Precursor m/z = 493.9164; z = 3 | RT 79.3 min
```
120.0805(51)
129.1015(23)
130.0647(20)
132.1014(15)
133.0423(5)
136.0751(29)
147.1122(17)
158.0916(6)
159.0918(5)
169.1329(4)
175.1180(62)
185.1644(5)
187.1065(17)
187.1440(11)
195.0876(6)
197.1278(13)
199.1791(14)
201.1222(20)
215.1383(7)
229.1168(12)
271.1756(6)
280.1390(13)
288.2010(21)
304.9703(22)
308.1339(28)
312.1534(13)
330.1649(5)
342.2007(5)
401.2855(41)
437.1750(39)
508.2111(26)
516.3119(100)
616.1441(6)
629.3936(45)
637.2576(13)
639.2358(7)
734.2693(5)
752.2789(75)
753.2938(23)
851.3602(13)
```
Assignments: 175.1180 (y1 +R), 288.2010 (y2 +L), 401.2855 (y3 +I), 516.3119 (y4 +D), 629.3936 (y5 +L), 308.1339 (b3 +[Acetyl]-AGH), 437.1750 (b4 +E), 508.2111 (b5 +A), 637.2576 (b6 +E), 752.2789 (b7 +D), 158.0916 (y1-NH3), 271.1756 (y2-NH3), 734.2693 (b7-H2O), 280.1390 (a3), 195.0876 (internal-GH), 201.1222 (internal-LD-CO), 229.1168 (internal-LD), 342.2007 (internal-LDI)
Call: [Acetyl]-AGHEAEDVLDILR - firm, 99%
Modified residues: acetylation on the N-terminus | Molecular formula: C63H102N18O23 | Theoretical neutral mass: 1478.7365 Da | Bond coverage: 10 of 12 | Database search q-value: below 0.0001 | Observed mass: 1478.727 Da | Stretches of unproven order: A1-H3

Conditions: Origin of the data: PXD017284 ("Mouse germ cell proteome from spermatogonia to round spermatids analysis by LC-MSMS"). Source organism: Mus musculus. Recorded for this sample: material: male germ cells; fraction: fraction 1. Proteins were cut into peptides with trypsin. Spectra were acquired by HCD fragmentation; the instrument was Q Exactive HF.